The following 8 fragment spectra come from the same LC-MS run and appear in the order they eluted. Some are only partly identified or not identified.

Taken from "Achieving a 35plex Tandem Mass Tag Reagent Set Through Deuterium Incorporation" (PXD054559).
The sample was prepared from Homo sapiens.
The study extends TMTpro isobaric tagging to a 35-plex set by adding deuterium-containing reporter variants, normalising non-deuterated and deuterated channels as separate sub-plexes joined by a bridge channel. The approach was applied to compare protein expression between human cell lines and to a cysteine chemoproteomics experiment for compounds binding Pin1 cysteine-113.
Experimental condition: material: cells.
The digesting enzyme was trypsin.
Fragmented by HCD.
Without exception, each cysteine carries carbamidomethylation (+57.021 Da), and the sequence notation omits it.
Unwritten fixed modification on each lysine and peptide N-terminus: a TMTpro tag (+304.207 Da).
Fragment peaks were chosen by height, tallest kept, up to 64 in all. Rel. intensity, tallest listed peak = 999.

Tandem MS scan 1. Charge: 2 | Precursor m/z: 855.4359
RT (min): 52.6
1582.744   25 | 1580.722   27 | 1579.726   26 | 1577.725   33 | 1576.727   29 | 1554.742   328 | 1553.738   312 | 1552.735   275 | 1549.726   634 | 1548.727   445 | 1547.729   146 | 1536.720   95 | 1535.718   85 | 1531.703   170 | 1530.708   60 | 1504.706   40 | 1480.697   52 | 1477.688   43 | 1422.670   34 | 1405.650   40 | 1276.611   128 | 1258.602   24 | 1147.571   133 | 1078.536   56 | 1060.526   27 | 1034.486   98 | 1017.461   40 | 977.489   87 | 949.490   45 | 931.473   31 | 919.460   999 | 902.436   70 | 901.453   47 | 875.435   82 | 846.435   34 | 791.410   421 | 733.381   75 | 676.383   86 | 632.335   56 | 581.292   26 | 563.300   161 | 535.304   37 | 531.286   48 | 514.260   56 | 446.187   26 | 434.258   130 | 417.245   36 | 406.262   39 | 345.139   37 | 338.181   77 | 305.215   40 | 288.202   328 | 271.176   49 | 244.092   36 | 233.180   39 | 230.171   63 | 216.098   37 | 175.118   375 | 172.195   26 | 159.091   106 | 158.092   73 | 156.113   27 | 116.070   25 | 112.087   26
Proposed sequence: EELDWTTNELR
Assignment confidence: fair
Competing matches: EEIDWTTNELR, speculative
Annotated peaks for the first candidate: {"112.087": "immonium R-NH3", "158.092": "y1-NH3", "159.091": "immonium W", "175.118": "y1", "216.098": "int. TN", "244.092": "int. NE", "271.176": "y2-NH3", "288.202": "y2", "305.215": "tag ion", "345.139": "int. TNE", "406.262": "a1", "417.245": "y3", "434.258": "b1", "446.187": "int. TTNE", "514.260": "y4-NH3", "531.286": "y4", "535.304": "a2", "563.300": "b2", "632.335": "y5", "676.383": "b3", "733.381": "y6", "791.410": "b4", "846.435": "precursor-H2O²⁺", "901.453": "y7-H2O", "902.436": "y7-NH3", "919.460": "y7", "949.490": "a5", "977.489": "b5", "1017.461": "y8-NH3", "1034.486": "y8", "1060.526": "b6-H2O", "1078.536": "b6", "1147.571": "y9", "1258.602": "y10-H2O", "1276.611": "y10", "1405.650": "b9-NH3", "1422.670": "b9"}

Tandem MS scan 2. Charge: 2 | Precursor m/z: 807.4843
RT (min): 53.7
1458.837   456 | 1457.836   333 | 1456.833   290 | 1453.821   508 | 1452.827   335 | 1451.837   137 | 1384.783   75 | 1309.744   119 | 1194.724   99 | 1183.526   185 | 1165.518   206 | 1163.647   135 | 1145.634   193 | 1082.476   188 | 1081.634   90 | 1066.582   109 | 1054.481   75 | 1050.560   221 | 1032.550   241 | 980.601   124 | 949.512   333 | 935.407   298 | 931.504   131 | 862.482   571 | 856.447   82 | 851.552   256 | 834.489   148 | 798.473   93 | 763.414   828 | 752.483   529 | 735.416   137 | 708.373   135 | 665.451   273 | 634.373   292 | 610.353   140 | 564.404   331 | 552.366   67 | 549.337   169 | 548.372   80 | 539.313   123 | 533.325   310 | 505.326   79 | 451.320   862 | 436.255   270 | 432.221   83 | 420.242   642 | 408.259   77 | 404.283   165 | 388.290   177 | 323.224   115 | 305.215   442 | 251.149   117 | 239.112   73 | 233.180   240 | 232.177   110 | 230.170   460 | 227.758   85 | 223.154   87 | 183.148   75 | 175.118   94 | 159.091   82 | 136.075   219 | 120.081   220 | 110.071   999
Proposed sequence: DLTEVSTLK
Assignment confidence: firm
Mods: only the fixed ones | Elemental formula: C59[13C]14H126N12[15N]4O23 | Calculated monoisotopic mass: 1612.9533 Da | Precursor mass error: +0.5 ppm | Backbone bonds with an ion: 8 of 8 | Taxon: Homo sapiens
Annotated peaks: {"305.215": "tag ion", "420.242": "b1", "451.320": "y1", "505.326": "a2", "533.325": "b2", "564.404": "y2", "634.373": "b3", "665.451": "y3", "735.416": "a4", "752.483": "y4", "763.414": "b4", "798.473": "precursor-H2O²⁺", "834.489": "a5", "851.552": "y5", "862.482": "b5", "931.504": "b6-H2O", "949.512": "b6", "980.601": "y6", "1032.550": "b7-H2O", "1050.560": "b7", "1081.634": "y7", "1145.634": "b8-H2O", "1163.647": "b8", "1194.724": "y8"}

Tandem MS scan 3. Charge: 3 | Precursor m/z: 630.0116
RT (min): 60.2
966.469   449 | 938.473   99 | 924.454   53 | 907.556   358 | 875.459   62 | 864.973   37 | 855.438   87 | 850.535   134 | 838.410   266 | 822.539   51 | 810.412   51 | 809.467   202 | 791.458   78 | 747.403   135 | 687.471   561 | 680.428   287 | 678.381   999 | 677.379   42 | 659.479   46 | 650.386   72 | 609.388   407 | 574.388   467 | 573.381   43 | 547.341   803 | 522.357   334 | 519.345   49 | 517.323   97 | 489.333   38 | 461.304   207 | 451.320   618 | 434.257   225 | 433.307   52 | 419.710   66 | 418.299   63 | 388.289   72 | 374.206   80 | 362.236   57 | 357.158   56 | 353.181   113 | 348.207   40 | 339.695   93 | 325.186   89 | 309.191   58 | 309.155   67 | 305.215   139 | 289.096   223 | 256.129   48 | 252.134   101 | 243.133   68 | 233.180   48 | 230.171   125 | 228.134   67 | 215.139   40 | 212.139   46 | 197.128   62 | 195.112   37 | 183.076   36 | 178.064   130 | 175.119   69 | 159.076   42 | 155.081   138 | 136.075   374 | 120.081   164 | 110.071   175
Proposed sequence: ELMCQIEASAK
Assignment confidence: firm
Mods: only the fixed ones | Elemental formula: C68[13C]14H140N16[15N]4O25S2 | Calculated monoisotopic mass: 1887.0091 Da | Precursor mass error: +2.0 ppm | Backbone bonds with an ion: 10 of 10 | Taxon: Homo sapiens
Annotated peaks: {"159.076": "int. AS", "215.139": "int. IE-CO", "243.133": "int. IE", "289.096": "int. CQ", "305.215": "tag ion", "433.307": "y1-H2O", "434.257": "b1", "451.320": "y1", "519.345": "a2", "522.357": "y2", "547.341": "b2", "609.388": "y3", "650.386": "a3", "678.381": "b3", "680.428": "y4", "791.458": "y5-H2O", "809.467": "y5", "810.412": "a4", "838.410": "b4", "938.473": "a5", "966.469": "b5"}

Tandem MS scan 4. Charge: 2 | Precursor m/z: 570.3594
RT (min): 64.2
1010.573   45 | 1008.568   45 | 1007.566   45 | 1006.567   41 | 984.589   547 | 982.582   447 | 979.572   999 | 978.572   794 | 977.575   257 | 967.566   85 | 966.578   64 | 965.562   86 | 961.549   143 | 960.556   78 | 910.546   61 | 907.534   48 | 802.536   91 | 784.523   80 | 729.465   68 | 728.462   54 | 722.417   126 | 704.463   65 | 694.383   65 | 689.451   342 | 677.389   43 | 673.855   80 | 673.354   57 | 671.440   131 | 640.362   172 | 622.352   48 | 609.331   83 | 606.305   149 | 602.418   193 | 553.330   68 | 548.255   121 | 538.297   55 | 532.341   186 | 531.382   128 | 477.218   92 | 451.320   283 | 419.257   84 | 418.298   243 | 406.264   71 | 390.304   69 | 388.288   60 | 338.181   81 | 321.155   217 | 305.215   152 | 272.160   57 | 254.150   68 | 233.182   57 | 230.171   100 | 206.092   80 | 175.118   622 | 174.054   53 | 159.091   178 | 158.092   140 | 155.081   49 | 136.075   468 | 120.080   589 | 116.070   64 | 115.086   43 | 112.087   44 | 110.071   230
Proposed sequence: LLASLYR
Assignment confidence: firm
Mods: only the fixed ones | Elemental formula: C47[13C]7H91N11[15N]2O13 | Calculated monoisotopic mass: 1138.7035 Da | Precursor mass error: +0.7 ppm | Backbone bonds with an ion: 6 of 6 | Taxon: Homo sapiens
Annotated peaks: {"112.087": "immonium R-NH3", "136.075": "immonium Y", "158.092": "y1-NH3", "175.118": "y1", "254.150": "int. LAS-H2O", "272.160": "int. LAS", "305.215": "tag ion", "321.155": "y2-NH3", "338.181": "y2", "390.304": "a1", "418.298": "b1", "531.382": "b2", "538.297": "y4", "602.418": "b3", "609.331": "y5", "671.440": "b4-H2O", "689.451": "b4", "722.417": "y6", "784.523": "b5-H2O", "802.536": "b5"}

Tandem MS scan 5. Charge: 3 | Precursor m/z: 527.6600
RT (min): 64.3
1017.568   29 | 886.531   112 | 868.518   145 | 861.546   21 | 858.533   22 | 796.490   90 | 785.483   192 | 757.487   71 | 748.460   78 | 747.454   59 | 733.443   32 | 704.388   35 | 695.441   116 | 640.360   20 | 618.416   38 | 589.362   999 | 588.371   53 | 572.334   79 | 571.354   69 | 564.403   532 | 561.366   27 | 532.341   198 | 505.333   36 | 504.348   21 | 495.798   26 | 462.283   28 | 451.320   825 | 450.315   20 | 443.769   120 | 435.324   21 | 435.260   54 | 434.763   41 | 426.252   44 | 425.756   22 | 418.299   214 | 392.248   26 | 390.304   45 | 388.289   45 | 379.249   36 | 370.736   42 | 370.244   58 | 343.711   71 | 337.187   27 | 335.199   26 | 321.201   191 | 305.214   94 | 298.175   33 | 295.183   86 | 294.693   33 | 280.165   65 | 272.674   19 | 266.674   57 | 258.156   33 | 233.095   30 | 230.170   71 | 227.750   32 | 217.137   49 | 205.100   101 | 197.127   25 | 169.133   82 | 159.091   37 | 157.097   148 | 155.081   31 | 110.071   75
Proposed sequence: LNGPVTMLK
Assignment confidence: firm
Mods: only the fixed ones | Elemental formula: C59[13C]14H127N13[15N]4O18S | Calculated monoisotopic mass: 1579.9617 Da | Precursor mass error: -2.2 ppm | Backbone bonds with an ion: 7 of 8 | Taxon: Homo sapiens
Annotated peaks: {"155.081": "int. GP", "169.133": "int. PV-CO", "197.127": "int. PV", "205.100": "int. TM-CO", "233.095": "int. TM", "280.165": "int. PVT-H2O", "298.175": "int. PVT", "305.214": "tag ion", "390.304": "a1", "418.299": "b1", "451.320": "y1", "504.348": "a2", "532.341": "b2", "561.366": "a3", "564.403": "y2", "571.354": "b3-H2O", "572.334": "b3-NH3", "589.362": "b3", "695.441": "y3", "757.487": "a5", "785.483": "b5", "796.490": "y4", "858.533": "a6", "868.518": "b6-H2O", "886.531": "b6", "1017.568": "b7"}

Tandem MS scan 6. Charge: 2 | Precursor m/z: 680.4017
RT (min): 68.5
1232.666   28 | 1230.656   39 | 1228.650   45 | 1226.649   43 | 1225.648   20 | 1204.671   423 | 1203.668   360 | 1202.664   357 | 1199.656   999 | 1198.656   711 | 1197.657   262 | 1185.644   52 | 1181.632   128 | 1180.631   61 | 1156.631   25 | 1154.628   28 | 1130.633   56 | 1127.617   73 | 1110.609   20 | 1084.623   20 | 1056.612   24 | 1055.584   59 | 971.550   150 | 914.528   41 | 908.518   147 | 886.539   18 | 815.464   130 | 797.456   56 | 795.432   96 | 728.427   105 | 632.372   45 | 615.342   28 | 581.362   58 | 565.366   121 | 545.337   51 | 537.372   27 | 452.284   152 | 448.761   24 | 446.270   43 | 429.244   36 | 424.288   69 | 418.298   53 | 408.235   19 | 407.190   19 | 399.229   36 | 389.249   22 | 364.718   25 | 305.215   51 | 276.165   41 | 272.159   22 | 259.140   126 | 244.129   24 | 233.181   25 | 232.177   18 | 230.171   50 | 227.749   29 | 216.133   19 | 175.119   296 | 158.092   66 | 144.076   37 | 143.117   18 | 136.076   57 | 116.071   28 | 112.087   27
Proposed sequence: FLYSVGLTR
Assignment confidence: firm
Mods: only the fixed ones | Elemental formula: C58[13C]7H103N13[15N]2O16 | Calculated monoisotopic mass: 1358.7883 Da | Precursor mass error: +0.4 ppm | Backbone bonds with an ion: 8 of 8 | Taxon: Homo sapiens
Annotated peaks: {"112.087": "immonium R-NH3", "136.076": "immonium Y", "158.092": "y1-NH3", "175.119": "y1", "244.129": "int. SVG", "259.140": "y2-NH3", "272.159": "int. GLT", "276.165": "y2", "305.215": "tag ion", "389.249": "y3", "407.190": "int. YSVG", "424.288": "a1", "429.244": "y4-NH3", "446.270": "y4", "452.284": "b1", "537.372": "a2", "545.337": "y5", "565.366": "b2", "615.342": "y6-NH3", "632.372": "y6", "728.427": "b3", "795.432": "y7", "797.456": "b4-H2O", "815.464": "b4", "886.539": "a5", "908.518": "y8", "914.528": "b5", "971.550": "b6", "1084.623": "b7"}

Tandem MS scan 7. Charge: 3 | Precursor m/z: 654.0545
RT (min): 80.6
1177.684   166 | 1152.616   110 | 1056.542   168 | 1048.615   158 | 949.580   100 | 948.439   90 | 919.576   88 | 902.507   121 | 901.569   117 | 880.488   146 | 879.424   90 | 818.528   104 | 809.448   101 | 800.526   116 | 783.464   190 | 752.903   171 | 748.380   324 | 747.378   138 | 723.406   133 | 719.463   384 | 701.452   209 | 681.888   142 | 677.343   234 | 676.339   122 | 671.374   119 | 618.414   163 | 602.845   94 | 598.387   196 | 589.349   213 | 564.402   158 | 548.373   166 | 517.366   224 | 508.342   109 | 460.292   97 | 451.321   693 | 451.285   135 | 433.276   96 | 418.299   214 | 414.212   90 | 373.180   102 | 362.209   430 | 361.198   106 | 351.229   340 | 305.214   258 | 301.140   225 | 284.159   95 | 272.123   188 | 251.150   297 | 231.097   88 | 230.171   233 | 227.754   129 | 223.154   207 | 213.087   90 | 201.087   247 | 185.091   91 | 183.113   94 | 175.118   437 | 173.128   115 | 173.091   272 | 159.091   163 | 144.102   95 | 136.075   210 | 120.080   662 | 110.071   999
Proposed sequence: RFDLLLDGQFK
Assignment confidence: firm
Mods: only the fixed ones | Elemental formula: C79[13C]14H148N18[15N]4O23 | Calculated monoisotopic mass: 1959.1439 Da | Precursor mass error: -1.1 ppm | Backbone bonds with an ion: 5 of 10 | Taxon: Homo sapiens
Annotated peaks: {"120.080": "immonium F", "305.214": "tag ion", "362.209": "b3²⁺", "451.321": "y1", "589.349": "b7²⁺", "598.387": "y2", "681.888": "b9²⁺", "723.406": "b3", "783.464": "y4", "880.488": "y5-H2O", "949.580": "b5", "1177.684": "b7"}

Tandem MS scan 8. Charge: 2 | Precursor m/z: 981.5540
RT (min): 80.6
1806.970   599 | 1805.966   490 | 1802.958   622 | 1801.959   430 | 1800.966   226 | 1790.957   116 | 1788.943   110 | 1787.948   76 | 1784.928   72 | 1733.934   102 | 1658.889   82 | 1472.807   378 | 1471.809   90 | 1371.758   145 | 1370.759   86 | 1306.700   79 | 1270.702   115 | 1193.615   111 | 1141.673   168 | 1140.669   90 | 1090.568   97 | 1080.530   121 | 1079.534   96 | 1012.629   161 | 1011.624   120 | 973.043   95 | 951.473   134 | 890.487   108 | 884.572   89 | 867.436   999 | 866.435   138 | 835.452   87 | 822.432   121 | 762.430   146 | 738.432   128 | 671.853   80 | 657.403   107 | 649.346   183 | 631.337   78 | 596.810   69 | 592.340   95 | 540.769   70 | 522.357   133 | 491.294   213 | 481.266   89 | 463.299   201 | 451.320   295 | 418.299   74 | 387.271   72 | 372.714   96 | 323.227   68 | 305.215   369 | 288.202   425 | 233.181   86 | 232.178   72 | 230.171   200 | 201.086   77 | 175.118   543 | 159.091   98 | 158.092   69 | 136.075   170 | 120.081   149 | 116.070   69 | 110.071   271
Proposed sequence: WTTEEQLLAVQAIR
Assignment confidence: firm
Mods: only the fixed ones | Elemental formula: C82[13C]7H145N21[15N]2O26 | Calculated monoisotopic mass: 1961.0907 Da | Precursor mass error: +1.4 ppm | Backbone bonds with an ion: 8 of 13 | Taxon: Homo sapiens
Annotated peaks: {"158.092": "y1-NH3", "159.091": "immonium W", "175.118": "y1", "288.202": "y2", "305.215": "tag ion", "463.299": "a1", "491.294": "b1", "592.340": "b2", "657.403": "y6", "822.432": "b4", "951.473": "b5", "973.043": "precursor-NH3²⁺", "1011.624": "y9", "1079.534": "b6", "1080.530": "b6+i", "1140.669": "y10", "1370.759": "y12", "1471.809": "y13"}